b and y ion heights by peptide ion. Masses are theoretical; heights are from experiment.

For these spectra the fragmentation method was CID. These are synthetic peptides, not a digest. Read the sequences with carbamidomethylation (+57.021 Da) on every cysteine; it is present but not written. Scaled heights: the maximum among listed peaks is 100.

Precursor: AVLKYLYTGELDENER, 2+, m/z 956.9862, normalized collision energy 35
1742.859:1(y14) 1738.853:3(b15) 1629.776:6(y13) 1609.811:1(b14)
1501.681:69(y12) 1495.768:4(b13) 1366.725:19(b12) 1338.617:71(y11)
1251.698:12(b11) 1225.533:100(y10) 1138.614:10(b10) 1062.470:76(y9)
1009.572:6(b9) 961.422:3(y8) 921.468:2(y15 2+) 904.401:17(y7)
871.933:23(y14 2+) 869.930:1(b15 2+) 851.503:31(b7) 815.391:20(y13 2+)
805.409:1(b14 2+) 775.358:26(y6) 751.344:1(y12 2+) 748.388:1(b13 2+)
688.439:31(b6) 662.274:21(y5) 626.353:1(b11 2+) 613.270:1(y10 2+)
575.355:27(b5) 547.247:35(y4) 505.289:1(b9 2+) 481.215:1(y8 2+)
418.204:8(y3) 412.292:5(b4) 304.162:1(y2) 284.197:2(b3)

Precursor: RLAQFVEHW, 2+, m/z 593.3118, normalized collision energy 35
1029.515:1(y8) 981.526:15(b8) 916.431:1(y7) 845.394:22(y6)
844.468:62(b7) 717.336:4(y5) 715.425:21(b6) 616.357:8(b5)
570.267:14(y4) 515.261:1(y8 2+) 491.267:100(b8 2+) 471.199:6(y3)
469.288:12(b4) 458.719:1(y7 2+) 423.201:1(y6 2+) 422.737:1(b7 2+)
359.171:1(y5 2+) 358.216:1(b6 2+) 342.156:15(y2) 341.230:2(b3)
308.682:1(b5 2+) 270.192:1(b2) 235.148:1(b4 2+) 205.097:4(y1)

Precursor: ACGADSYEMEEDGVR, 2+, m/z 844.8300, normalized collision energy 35
1514.541:19(b14) 1457.585:74(y13) 1415.473:3(b13) 1400.563:11(y12)
1358.451:18(b12) 1329.526:47(y11) 1243.424:13(b11) 1214.499:71(y10)
1127.467:61(y9) 1114.382:16(b10) 985.339:21(b9) 964.404:100(y8)
854.299:2(b8) 809.311:53(y14 2+) 729.296:22(y13 2+) 725.256:20(b7)
704.321:57(y6) 700.785:4(y12 2+) 665.267:7(y11 2+) 607.753:2(y10 2+)
575.278:55(y5) 564.237:7(y9 2+) 562.193:13(b6) 475.161:19(b5)
446.236:21(y4) 418.184:7(y7 2+) 360.134:7(b4) 331.209:23(y3)
289.096:11(b3) 274.187:6(y2)

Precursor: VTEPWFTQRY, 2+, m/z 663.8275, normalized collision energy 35
1227.579:1(y9) 1145.574:1(b9) 1126.532:11(y8) 997.489:100(y7)
989.473:3(b8) 900.436:4(y6) 861.414:2(b7) 760.366:8(b6)
714.357:18(y5) 614.293:6(y9 2+) 613.298:5(b5) 573.291:26(b9 2+)
567.289:24(y4) 563.769:21(y8 2+) 499.248:75(y7 2+) 466.241:10(y3)
450.722:6(y6 2+) 427.219:1(b4) 338.182:6(y2) 330.166:5(b3)
201.123:2(b2)

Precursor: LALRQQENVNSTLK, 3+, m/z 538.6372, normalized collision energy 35
1354.707:1(b12) 1160.591:1(y10) 1052.585:1(b9) 1032.532:1(y9)
953.516:1(b8) 904.473:4(y8) 839.473:2(b7) 775.431:17(y7)
750.910:24(y13 2+) 734.399:1(b13 2+) 715.392:100(y12 2+) 710.431:3(b6)
677.857:1(b12 2+) 661.388:10(y6) 658.849:13(y11 2+) 627.333:1(b11 2+)
583.817:1(b10 2+) 582.372:2(b5) 562.320:22(y5) 526.796:10(b9 2+)
516.770:1(y9 2+) 477.262:10(b8 2+) 454.314:3(b4) 452.740:1(y8 2+)
448.277:3(y4) 420.240:8(b7 2+) 388.219:1(y7 2+) 361.245:1(y3)
355.719:3(b6 2+) 331.198:1(y6 2+) 298.213:1(b3) 291.690:1(b5 2+)
281.663:1(y5 2+) 260.197:1(y2) 227.660:1(b4 2+) 185.128:8(b2)
181.126:1(y3 2+)

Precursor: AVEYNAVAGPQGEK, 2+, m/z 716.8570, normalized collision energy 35
1286.601:11(b13) 1262.601:6(y12) 1157.559:4(b12) 1133.559:16(y11)
1100.537:6(b11) 972.479:3(b10) 970.495:18(y10) 875.426:12(b9)
856.452:22(y9) 818.404:42(b8) 785.415:29(y8) 747.367:11(b7)
686.347:82(y7) 681.338:12(y13 2+) 648.299:16(b6) 631.804:71(y12 2+)
615.310:100(y6) 577.262:11(b5) 567.283:11(y11 2+) 558.288:24(y5)
485.751:3(y10 2+) 463.219:6(b4) 461.235:2(y4) 393.211:1(y8 2+)
333.177:5(y3) 300.155:8(b3) 276.155:1(y2)

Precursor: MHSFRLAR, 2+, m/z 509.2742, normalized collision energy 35
886.501:2(y7) 843.429:88(b7) 772.392:9(b6) 749.442:31(y6)
662.410:10(y5) 659.308:14(b5) 515.341:2(y4) 503.207:14(b4)
443.754:41(y7 2+) 422.218:17(b7 2+) 375.224:26(y6 2+) 359.240:21(y3)
356.139:14(b3) 331.708:3(y5 2+) 330.158:2(b5 2+) 269.107:100(b2)
258.174:1(y4 2+) 252.107:26(b4 2+) 246.156:6(y2) 175.119:52(y1)

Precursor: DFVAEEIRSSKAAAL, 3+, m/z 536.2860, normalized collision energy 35
1134.543:1(b10) 1047.510:1(b9) 960.479:1(b8) 916.557:1(y9)
804.377:1(b7) 803.473:1(y8) 746.412:1(y14 2+) 738.378:18(b14 2+)
702.859:2(b13 2+) 691.293:1(b6) 672.878:100(y13 2+) 667.341:1(b12 2+)
647.372:4(y7) 631.822:1(b11 2+) 623.344:94(y12 2+) 587.825:21(y11 2+)
567.775:1(b10 2+) 562.251:1(b5) 560.340:1(y6) 524.259:4(b9 2+)
523.304:4(y10 2+) 480.743:3(b8 2+) 473.308:1(y5) 458.782:3(y9 2+)
433.208:5(b4) 402.240:2(y8 2+) 362.171:16(b3) 345.213:1(y4)
324.190:1(y7 2+) 280.674:1(y6 2+) 274.176:1(y3) 263.103:27(b2)
237.158:1(y5 2+) 203.139:1(y2)